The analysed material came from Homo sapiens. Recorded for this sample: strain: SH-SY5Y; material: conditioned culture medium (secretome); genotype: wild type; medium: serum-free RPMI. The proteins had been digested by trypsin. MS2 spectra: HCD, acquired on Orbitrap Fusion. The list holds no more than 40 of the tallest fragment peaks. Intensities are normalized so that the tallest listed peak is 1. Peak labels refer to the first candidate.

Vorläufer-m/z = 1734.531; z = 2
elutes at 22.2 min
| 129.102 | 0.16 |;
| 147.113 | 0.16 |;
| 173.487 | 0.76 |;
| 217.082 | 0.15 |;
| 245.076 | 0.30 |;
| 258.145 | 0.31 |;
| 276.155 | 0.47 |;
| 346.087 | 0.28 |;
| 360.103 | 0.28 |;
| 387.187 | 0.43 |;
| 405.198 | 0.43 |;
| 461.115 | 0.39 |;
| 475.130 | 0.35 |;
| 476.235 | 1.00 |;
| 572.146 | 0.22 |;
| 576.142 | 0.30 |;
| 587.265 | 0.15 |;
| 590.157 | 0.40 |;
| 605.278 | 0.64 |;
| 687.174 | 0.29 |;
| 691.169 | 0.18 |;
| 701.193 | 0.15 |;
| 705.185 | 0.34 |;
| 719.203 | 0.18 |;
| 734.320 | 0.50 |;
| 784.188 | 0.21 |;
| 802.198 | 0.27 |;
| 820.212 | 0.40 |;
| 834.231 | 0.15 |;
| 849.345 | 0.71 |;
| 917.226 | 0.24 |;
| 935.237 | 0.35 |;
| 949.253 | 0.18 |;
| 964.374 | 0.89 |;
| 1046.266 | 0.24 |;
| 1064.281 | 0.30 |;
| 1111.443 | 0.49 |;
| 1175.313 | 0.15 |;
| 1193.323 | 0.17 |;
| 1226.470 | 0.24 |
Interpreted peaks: 147.113 y1, 276.155 y2, 405.198 y3, 476.235 y4, 605.278 y5, 734.320 y6, 849.345 y7, 964.374 y8, 1111.443 y9, 1226.470 y10, 245.076 b2, 360.103 b3, 475.130 b4, 590.157 b5, 705.185 b6, 820.212 b7, 935.237 b8, 1064.281 b9, 1193.323 b10, 129.102 y1-H2O, 258.145 y2-H2O, 387.187 y3-H2O, 587.265 y5-H2O, 572.146 b5-H2O, 687.174 b6-H2O, 802.198 b7-H2O, 917.226 b8-H2O, 1046.266 b9-H2O, 1175.313 b10-H2O, 217.082 a2, 346.087 internal-DDD, 461.115 internal-DDDD
Assignment: DEDDDDDDEEDDDEDDDDDDFDDEEAEEK
Confidence in the match: 0.99
Modified residues: none | Elemental formula: C130H174N30O82 | Monoisotopic mass: 3467.0368 Da | Intensity explained: 85% | Bond coverage: 19 of 28 | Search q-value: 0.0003 | Residues the ladder does not order: D1-E2, D11-D19